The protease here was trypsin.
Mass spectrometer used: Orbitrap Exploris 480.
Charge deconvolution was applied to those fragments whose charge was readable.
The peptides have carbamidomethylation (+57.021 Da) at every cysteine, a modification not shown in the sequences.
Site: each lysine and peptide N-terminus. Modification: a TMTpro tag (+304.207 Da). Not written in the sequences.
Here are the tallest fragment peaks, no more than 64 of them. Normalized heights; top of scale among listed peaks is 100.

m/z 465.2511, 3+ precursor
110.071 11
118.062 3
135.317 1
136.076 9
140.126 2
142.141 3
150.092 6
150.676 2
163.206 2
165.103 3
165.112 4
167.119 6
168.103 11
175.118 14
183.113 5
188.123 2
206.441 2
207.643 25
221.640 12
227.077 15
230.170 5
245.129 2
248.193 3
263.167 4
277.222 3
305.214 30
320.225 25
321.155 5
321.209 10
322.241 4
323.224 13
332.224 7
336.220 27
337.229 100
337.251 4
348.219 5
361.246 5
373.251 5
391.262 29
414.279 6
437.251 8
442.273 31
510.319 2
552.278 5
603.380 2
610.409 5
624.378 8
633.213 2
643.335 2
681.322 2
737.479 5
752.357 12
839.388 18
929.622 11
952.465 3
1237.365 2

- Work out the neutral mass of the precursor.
  That works out to 1392.731 Da: (m/z − 1.00728) × 3.

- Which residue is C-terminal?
  Arginine, R.

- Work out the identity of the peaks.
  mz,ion
175.118,y(1)
437.251,y(3)
552.278,y(4)
681.322,y(5)
752.357,y(6)
839.388,y(7)
952.465,y(8)
442.273,b(1)
221.640,b(1)^2
321.155,y(2)-17
624.378,b(3)-18
414.279,a(1)
110.071,immonium H
136.076,immonium Y
305.214,cleaved tag

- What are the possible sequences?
  HLSAEDVYR (confidence 99%)

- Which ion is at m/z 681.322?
  What appears at m/z 681.322 is y(5), namely the last 5 residues (EDVYR), charge 1+.